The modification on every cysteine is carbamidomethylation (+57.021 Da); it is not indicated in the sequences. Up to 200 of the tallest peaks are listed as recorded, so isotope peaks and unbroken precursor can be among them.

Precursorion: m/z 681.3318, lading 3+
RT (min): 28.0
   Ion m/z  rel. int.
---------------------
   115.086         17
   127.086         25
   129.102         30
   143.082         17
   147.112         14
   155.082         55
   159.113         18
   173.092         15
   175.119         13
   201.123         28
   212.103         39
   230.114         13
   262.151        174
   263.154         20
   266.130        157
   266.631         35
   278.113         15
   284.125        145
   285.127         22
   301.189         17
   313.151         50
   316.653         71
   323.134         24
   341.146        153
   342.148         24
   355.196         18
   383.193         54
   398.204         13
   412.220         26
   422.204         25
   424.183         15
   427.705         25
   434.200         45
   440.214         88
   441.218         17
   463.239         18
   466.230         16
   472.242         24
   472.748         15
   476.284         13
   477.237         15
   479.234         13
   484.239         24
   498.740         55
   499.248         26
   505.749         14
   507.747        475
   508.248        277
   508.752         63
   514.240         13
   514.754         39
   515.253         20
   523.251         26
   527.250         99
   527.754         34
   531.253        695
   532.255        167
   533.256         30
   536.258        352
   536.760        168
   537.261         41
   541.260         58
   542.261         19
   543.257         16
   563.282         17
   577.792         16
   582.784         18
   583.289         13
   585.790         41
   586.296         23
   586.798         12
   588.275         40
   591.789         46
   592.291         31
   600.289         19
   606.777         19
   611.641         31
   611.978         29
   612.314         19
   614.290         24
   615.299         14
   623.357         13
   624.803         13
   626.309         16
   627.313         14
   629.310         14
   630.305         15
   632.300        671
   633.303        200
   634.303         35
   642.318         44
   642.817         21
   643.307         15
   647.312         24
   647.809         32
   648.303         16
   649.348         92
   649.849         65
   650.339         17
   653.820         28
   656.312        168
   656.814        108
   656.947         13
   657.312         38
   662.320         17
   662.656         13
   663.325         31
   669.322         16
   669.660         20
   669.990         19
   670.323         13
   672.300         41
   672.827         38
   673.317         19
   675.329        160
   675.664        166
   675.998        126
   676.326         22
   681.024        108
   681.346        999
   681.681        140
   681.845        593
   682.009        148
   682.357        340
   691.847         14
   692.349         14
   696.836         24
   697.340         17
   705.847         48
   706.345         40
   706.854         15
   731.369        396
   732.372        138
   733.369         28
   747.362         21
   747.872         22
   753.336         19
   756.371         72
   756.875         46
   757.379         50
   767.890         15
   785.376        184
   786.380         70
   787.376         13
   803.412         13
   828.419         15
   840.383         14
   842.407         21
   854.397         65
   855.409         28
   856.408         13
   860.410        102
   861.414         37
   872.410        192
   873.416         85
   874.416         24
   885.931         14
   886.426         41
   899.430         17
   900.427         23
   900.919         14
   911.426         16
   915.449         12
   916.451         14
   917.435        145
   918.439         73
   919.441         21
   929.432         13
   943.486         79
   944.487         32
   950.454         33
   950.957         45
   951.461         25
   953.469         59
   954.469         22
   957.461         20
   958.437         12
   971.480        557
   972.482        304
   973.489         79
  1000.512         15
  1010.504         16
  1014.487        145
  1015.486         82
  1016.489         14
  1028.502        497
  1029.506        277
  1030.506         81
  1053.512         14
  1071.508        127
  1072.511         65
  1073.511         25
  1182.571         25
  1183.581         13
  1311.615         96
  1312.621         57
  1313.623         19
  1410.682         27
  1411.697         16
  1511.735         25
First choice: AAEDRELSVGPGEVTPGDSR (confidence 99%)
Error: +1.1 ppm
Matched intensity: 72%
Bond coverage: 17 of 19
Residues the ladder does not order: G17-D18
Fragment assignments: {"175.119": "y1", "262.151": "y2", "434.200": "y4", "531.253": "y5", "266.130": "y5++", "632.300": "y6", "316.653": "y6++", "731.369": "y7", "860.410": "y8", "917.435": "y9", "1014.487": "y10", "507.747": "y10++", "1071.508": "y11", "536.258": "y11++", "585.790": "y12++", "629.310": "y13++", "828.419": "y16++", "885.931": "y17++", "950.454": "y18++", "143.082": "b2", "543.257": "b5", "672.300": "b6", "785.376": "b7", "872.410": "b8", "971.480": "b9", "1028.502": "b10", "514.754": "b10++", "563.282": "b11++", "1182.571": "b12", "591.789": "b12++", "1311.615": "b13", "656.312": "b13++", "1410.682": "b14", "705.847": "b14++", "1511.735": "b15", "756.371": "b15++", "614.290": "y6-H2O", "842.407": "y8-H2O", "899.430": "y9-H2O", "498.740": "y10-H2O++", "527.250": "y11-H2O++", "854.397": "b8-H2O", "427.705": "b8-H2O++", "953.469": "b9-H2O", "477.237": "b9-H2O++", "505.749": "b10-H2O++", "582.784": "b12-H2O++", "647.312": "b13-H2O++", "696.836": "b14-H2O++", "747.362": "b15-H2O++", "115.086": "a2", "943.486": "a9", "1000.512": "a10", "675.329": "p-H2O+++", "127.086": "GP-CO internal", "155.082": "GP internal", "201.123": "LS internal", "212.103": "GPG internal", "284.125": "PGE internal", "341.146": "GPGE internal", "355.196": "VTPG internal", "383.193": "PGEV internal", "484.239": "PGEVT internal", "263.154": "y2 iso1", "266.631": "y5++ iso1", "285.127": "PGE internal iso1", "342.148": "GPGE internal iso1", "508.248": "y10++ iso1", "508.752": "y10++ iso2", "515.253": "b10++ iso1", "527.754": "y11-H2O++ iso1", "532.255": "y5 iso1", "533.256": "y5 iso2", "536.760": "y11++ iso1", "537.261": "y11++ iso2", "583.289": "b12-H2O++ iso1", "586.296": "y12++ iso1", "586.798": "y12++ iso2", "592.291": "b12++ iso1", "615.299": "y6-H2O iso1", "633.303": "y6 iso1", "634.303": "y6 iso2", "647.809": "b13-H2O++ iso1", "656.814": "b13++ iso1", "657.312": "b13++ iso2", "675.664": "p-H2O+++ iso1", "675.998": "p-H2O+++ iso2", "697.340": "b14-H2O++ iso1", "706.345": "b14++ iso1", "732.372": "y7 iso1", "733.369": "y7 iso2", "756.875": "b15++ iso1", "757.379": "b15++ iso2", "786.380": "b7 iso1", "787.376": "b7 iso2", "861.414": "y8 iso1", "873.416": "b8 iso1", "874.416": "b8 iso2", "918.439": "y9 iso1", "919.441": "y9 iso2", "944.487": "a9 iso1", "950.957": "y18++ iso1", "951.461": "y18++ iso2", "954.469": "b9-H2O iso1", "972.482": "b9 iso1", "973.489": "b9 iso2", "1015.486": "y10 iso1", "1016.489": "y10 iso2", "1029.506": "b10 iso1", "1030.506": "b10 iso2", "1072.511": "y11 iso1", "1073.511": "y11 iso2", "1183.581": "b12 iso1", "1312.621": "b13 iso1", "1313.623": "b13 iso2", "1411.697": "b14 iso1"}

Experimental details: Fragmentation used: HCD. Material: synthetic peptides.